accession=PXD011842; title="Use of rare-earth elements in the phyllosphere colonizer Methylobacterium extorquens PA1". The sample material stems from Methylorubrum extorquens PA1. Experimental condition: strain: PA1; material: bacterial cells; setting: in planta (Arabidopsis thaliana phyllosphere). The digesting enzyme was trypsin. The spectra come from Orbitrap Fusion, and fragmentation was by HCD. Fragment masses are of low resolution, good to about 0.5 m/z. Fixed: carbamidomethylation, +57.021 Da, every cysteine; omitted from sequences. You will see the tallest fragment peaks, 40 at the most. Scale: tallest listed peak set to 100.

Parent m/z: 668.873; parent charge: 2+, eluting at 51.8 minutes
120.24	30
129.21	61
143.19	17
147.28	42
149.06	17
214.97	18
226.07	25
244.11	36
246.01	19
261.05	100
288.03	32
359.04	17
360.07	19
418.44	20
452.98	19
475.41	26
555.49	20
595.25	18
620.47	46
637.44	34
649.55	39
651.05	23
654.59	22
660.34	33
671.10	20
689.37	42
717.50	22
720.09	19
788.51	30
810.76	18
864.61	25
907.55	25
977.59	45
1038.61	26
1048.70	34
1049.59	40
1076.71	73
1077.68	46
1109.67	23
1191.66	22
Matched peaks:
  147.28 y1
  261.05 y2
  620.47 y5
  1038.61 y8
  1109.67 y9
  555.49 y9(2+)
  864.61 b7
  977.59 b8
  1076.71 b9
  129.21 y1-H2O
  418.44 a4
  717.50 b6 or y6-H2O
  660.34 prec-H2O(2+)
  120.24 Imm-F
  1077.68 b9 iso1
Top hit: VQAFRDFLVNK
Chance of being right: 0.99
Lower-ranked matches: nothing close
PTMs: none
Cleavages seen: 7 of 10
Source protein: LysR family transcriptional regulator (BK022_18770, A0A1S1NXM7)
Position in protein: 280-290
Organism: Methylorubrum extorquens
Order taken from the database: V1-Q2, F4-D6